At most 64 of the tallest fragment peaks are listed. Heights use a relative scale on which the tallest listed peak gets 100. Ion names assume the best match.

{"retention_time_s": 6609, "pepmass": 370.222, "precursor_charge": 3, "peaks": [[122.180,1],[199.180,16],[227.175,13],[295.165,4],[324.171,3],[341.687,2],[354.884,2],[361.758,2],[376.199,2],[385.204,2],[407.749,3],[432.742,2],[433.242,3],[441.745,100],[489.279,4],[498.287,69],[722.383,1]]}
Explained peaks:
295.17 → y2
341.69 → y5^2
385.20 → y6^2
441.75 → y7^2
498.29 → y8^2
227.18 → b2
407.75 → b7^2
489.28 → b8^2
376.20 → y6-H2O^2
432.74 → y7-H2O^2
199.18 → a2
Ranking:
  ILLSHLHYL (prob. 99%)
Modified residues: none | Chemical formula: C54H85N13O12 | Intensity explained: 95% | Backbone bonds with an ion: 6 of 8 | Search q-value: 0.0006 | Protein: Transcriptional regulator ERG (ERG, P11308) | Protein's organism: Homo sapiens

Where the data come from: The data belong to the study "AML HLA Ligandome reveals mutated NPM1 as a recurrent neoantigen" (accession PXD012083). The sample analysed here came from Homo sapiens. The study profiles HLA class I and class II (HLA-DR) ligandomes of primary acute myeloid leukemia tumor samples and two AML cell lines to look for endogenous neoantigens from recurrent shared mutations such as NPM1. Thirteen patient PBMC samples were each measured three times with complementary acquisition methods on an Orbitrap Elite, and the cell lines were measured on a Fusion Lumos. Recorded for this sample: material: peripheral blood mononuclear cells; clinical group: acute myeloid leukemia; extract: HLA-bound peptides (immunoprecipitation). Peptides analyzed as is, no protease digest. Fragmentation was done with CID.